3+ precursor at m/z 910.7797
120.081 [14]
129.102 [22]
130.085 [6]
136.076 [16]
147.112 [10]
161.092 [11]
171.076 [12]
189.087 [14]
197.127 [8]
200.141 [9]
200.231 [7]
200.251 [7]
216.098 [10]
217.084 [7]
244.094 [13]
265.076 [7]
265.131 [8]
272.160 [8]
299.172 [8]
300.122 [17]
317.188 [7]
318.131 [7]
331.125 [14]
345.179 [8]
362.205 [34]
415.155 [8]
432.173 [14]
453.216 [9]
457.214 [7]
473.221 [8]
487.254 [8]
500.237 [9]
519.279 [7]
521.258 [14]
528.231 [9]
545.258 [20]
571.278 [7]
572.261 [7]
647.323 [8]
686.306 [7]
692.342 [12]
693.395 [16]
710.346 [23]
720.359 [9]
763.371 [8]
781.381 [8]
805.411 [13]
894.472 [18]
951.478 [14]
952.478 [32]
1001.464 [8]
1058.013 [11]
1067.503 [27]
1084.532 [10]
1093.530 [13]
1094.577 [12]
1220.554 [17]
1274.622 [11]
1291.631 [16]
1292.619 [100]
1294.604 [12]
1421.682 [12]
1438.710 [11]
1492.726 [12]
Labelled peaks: 147.112 -> y1 +K; 362.205 -> y3 +SQ; 693.395 -> y6 +AFI; 952.478 -> y9 +GSN[Deamidated]; 1067.503 -> y10 +D; 1292.619 -> y12 +PQ; 1492.726 -> y14 +SL; 1058.013 -> y20++; 1093.530 -> y21++ +A; 189.087 -> b2 +TS; 318.131 -> b3 +E; 432.173 -> b4 +N; 545.258 -> b5 +L; 1438.710 -> b14; 129.102 -> y1-H2O; 130.085 -> y1-NH3; 345.179 -> y3-NH3; 1274.622 -> y12-H2O; 171.076 -> b2-H2O; 300.122 -> b3-H2O; 528.231 -> b5-NH3; 1084.532 -> b11-NH3; 1421.682 -> b14-NH3; 161.092 -> a2; 216.098 -> internal SQ; 217.084 -> internal SE; 244.094 -> internal EN; 272.160 -> internal LTG; 299.172 -> internal NLA; 331.125 -> internal SEN; 120.081 -> imm. F
Ranked matches:
  TSENLALTGVDHSLPQDGSN[Deamidated]AFISQK, probability 90%
Elemental formula: C116H184N32O44
Share of listed intensity explained: 60%
Cleavages seen: 12 of 25
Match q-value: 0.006
Protein match: Cyclin-T1 (CCNT1, O60563)
Protein positions: 351-376
Species: Homo sapiens
Residues whose order the peaks leave open: T1-S2, L7-H12, S13-L14, P15-Q16, G18-N20, A21-I23, S24-Q25

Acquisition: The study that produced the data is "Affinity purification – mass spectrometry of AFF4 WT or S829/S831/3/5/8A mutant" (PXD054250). The sample derives from Homo sapiens. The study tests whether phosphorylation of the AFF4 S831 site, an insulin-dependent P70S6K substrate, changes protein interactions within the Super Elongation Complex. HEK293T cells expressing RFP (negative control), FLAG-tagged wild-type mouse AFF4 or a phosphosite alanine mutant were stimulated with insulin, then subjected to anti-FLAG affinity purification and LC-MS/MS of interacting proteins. Proteolysis: trypsin. MS/MS acquired on Orbitrap Fusion Lumos. Fragment peaks have been charge-reduced to 1+ wherever their charge could be determined.